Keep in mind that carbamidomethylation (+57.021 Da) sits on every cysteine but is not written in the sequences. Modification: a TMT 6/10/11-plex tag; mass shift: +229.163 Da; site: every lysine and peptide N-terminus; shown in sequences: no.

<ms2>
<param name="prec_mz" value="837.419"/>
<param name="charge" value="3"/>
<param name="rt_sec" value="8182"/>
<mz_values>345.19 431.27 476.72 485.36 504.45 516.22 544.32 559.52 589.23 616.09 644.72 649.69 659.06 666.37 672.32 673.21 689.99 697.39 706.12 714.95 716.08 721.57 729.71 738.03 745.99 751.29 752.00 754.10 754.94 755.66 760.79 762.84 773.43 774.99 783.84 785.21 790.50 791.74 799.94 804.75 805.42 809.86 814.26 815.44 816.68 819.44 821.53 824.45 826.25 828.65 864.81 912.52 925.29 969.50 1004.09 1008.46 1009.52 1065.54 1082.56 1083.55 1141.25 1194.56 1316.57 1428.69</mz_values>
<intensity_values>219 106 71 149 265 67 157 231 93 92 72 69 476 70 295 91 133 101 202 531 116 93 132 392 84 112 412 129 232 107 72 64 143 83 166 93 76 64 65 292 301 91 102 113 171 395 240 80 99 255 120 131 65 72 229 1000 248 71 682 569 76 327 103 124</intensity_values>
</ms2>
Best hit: NGNPNGEGLPHWPEYDQK (0.99)
PTMs: only the fixed ones; Formula: C106[13C]8H166N28[15N]2O34; Calculated monoisotopic mass: 2509.2392 Da; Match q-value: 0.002; Neutral mass: 2509.235 Da
What each peak is: 504.45 y_2+; 649.69 b_11-H2O++; 659.06 b_11++; 714.95 y_9++; 752.00 b_12++; 799.94 y_11++; 864.81 y_12++ or b_14++; 912.52 b_7+; 969.50 b_8+; 1004.09 b_16++; 1008.46 y_6+; 1009.52 y_6+ 13C; 1065.54 b_9-NH3+; 1082.56 b_9+; 1083.55 b_9+ 13C; 1194.56 y_7+; 1316.57 b_11+; 1428.69 y_9+

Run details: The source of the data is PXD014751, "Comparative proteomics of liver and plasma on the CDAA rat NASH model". Organism(s): Rattus norvegicus. The sample: strain: Han Wistar (RjHan:WI); time: 12 weeks on diet; diet: CDAA and CSAA animals mixed in one TMT plex. The proteins had been digested by trypsin. Fragmentation was carried out by CID, with Orbitrap Fusion Lumos as the instrument. Low-resolution MS/MS; allow 0.5 m/z on fragment masses.